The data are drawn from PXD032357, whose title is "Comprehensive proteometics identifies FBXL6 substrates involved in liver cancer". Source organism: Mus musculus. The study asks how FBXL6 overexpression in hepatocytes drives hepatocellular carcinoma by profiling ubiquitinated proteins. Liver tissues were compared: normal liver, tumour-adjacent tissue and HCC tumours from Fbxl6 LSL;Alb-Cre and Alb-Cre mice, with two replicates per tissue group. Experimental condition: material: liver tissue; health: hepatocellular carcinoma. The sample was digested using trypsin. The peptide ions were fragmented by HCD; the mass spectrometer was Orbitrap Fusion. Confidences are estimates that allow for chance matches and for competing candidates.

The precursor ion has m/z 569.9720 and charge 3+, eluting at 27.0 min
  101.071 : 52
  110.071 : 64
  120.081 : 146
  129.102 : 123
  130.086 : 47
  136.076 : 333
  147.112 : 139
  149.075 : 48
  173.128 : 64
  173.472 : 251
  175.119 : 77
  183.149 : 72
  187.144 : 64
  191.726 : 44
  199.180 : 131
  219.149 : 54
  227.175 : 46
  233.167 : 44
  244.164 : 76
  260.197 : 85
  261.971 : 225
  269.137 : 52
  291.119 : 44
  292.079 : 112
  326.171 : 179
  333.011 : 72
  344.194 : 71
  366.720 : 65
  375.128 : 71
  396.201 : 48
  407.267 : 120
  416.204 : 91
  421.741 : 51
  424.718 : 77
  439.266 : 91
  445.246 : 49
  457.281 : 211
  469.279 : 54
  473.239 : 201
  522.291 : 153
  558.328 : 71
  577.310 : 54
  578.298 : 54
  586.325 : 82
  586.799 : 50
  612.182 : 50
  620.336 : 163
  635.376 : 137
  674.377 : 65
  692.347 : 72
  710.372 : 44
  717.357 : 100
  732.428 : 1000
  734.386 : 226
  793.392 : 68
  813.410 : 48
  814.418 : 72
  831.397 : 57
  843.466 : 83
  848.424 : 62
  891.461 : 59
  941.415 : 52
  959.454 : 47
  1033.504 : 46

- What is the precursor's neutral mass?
  It comes to 1706.894 Da, via (m/z − 1.00728) × 3.

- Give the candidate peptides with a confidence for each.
  K[GG]TLYNNQPIDFLK
How sure: confident
Other possibilities: none found

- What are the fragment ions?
  101.07 Imm-Q; 120.08 Imm-F; 129.10 y1-18; 130.09 y1-17; 136.08 Imm-Y; 147.11 y1; 260.20 y2; 326.17 int PID; 344.19 b2; 366.72 y6^2; 407.27 y3; 416.20 b6-17^2; 421.74 y7-18^2; 424.72 b6^2; 439.27 b3-18; 457.28 b3; 473.24 int PIDF; 522.29 y4; 586.33 int PIDFL; 620.34 b4; 635.38 y5; 717.36 b5-17; 732.43 y6; 734.39 b5; 831.40 b6-17; 843.47 y7-17; 848.42 b6; 959.45 b7-17

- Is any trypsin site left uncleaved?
  None.